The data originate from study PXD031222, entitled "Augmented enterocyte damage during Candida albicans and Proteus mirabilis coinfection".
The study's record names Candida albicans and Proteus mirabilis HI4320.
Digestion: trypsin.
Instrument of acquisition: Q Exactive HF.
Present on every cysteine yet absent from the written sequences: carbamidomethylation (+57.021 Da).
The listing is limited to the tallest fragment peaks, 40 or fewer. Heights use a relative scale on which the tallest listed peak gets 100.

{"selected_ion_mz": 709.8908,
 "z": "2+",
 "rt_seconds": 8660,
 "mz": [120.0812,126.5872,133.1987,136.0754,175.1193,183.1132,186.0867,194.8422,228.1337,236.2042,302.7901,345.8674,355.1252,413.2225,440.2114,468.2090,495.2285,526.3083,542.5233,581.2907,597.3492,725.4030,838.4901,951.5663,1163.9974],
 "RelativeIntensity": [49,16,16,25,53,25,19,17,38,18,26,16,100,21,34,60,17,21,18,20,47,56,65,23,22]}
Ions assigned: 175.1193 is y1; 355.1252 is b3; 413.2225 is y3; 440.2114 is a4; 468.2090 is b4; 526.3083 is y4; 581.2907 is b5; 597.3492 is y5; 725.4030 is y6; 838.4901 is y7; 951.5663 is y8
Best hit: [-17.0265]-QNELLLQALTHR (99%)
Modified residues: cyclisation to pyroglutamate on the N-terminus
Chemical formula: C62H103N19O19
Matched intensity: 61%
Backbone bonds with an ion: 8 of 11
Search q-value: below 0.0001
Measured neutral mass: 1417.767 Da
Order not fixed by the main ion series: Q1-E3, T10-H11